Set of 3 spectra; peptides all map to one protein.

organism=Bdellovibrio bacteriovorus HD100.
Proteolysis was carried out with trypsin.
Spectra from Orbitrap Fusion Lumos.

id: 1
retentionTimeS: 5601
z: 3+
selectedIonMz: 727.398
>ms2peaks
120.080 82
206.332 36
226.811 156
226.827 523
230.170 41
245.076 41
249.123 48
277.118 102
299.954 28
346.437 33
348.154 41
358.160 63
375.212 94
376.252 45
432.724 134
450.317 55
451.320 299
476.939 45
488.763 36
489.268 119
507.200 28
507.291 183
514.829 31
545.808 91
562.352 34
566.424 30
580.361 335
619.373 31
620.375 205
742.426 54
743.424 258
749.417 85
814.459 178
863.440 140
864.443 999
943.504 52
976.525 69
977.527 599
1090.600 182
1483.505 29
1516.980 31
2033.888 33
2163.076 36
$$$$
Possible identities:
1) (+304.21)-AMIEDLIFEAYEK(+304.21) [high, 99%]
Ion assignments:
451.320  y(1)
580.361  y(2)
743.424  y(3)
814.459  y(4)
943.504  y(5)
376.252  b(1)
507.291  b(2)
620.375  b(3)
749.417  b(4)
864.443  b(5)
977.527  b(6)
562.352  y(2)-H2O
245.076  internal ED
249.123  internal FE-CO
277.118  internal FE
348.154  internal FEA
358.160  internal IED
489.268  internal DLIF
120.080  imm(F)

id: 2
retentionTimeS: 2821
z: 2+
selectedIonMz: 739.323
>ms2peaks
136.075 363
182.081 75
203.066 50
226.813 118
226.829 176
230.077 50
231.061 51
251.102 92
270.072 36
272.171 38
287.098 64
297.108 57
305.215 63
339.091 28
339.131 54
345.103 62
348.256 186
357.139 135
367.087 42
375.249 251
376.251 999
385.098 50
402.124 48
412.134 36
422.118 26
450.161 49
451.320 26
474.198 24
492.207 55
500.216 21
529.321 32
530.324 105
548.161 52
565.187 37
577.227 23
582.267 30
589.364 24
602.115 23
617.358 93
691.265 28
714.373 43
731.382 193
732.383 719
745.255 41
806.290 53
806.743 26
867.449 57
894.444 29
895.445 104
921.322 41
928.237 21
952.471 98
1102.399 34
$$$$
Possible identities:
1) (+304.21)-APGSDYGNDDY [high, 99%]
Ion assignments:
182.081  y(1)
297.108  y(2)
412.134  y(3)
1102.399  y(10)
376.251  b(1)
530.324  b(3)
617.358  b(4)
732.383  b(5)
895.445  b(6)
952.471  b(7)
565.187  y(5)-H2O
714.373  b(5)-H2O
348.256  a(1)
589.364  a(4)
867.449  a(6)
203.066  internal SD
230.077  internal ND
231.061  internal DD
287.098  internal GND
345.103  internal NDD
357.139  internal PGSD
402.124  internal GNDD
450.161  internal DYGN
577.227  internal PGSDYG
136.075  imm(Y)
305.215  whole tag

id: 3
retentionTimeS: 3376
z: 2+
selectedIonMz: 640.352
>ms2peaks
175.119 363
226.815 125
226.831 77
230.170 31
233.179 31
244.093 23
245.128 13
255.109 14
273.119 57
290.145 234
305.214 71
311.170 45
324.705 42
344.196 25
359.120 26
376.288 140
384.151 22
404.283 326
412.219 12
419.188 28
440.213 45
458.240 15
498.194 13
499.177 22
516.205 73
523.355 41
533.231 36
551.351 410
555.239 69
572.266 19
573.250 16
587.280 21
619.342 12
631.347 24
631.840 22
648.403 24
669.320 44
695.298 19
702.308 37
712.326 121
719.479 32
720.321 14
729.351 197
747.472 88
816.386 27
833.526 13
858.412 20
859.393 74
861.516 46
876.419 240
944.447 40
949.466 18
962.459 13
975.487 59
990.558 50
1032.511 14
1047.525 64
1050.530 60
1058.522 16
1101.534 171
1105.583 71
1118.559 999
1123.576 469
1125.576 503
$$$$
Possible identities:
1) (+304.21)-VFPVNEDR [high, 99%]
Ion assignments:
175.119  y(1)
290.145  y(2)
419.188  y(3)
533.231  y(4)
729.351  y(6)
876.419  y(7)
404.283  b(1)
551.351  b(2)
648.403  b(3)
747.472  b(4)
861.516  b(5)
990.558  b(6)
1105.583  b(7)
273.119  y(2)-NH3
516.205  y(4)-NH3
712.326  y(6)-NH3
858.412  y(7)-H2O
859.393  y(7)-NH3
376.288  a(1)
523.355  a(2)
719.479  a(4)
631.347  p-H2O(2+)
631.840  p-NH3(2+)
244.093  internal NE
245.128  internal FP
311.170  internal PVN
344.196  internal FPV
359.120  internal NED
440.213  internal PVNE
458.240  internal FPVN
555.239  internal PVNED
305.214  whole tag

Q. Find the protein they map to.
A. Putative septation protein SpoVG (spoVG, Q6MJH6).

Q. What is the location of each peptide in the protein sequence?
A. VFPVNEDR (8-15), AMIEDLIFEAYEK (69-81), APGSDYGNDDY (98-108).

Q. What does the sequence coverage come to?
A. The covered part amounts to 32 of 108 residues (30%).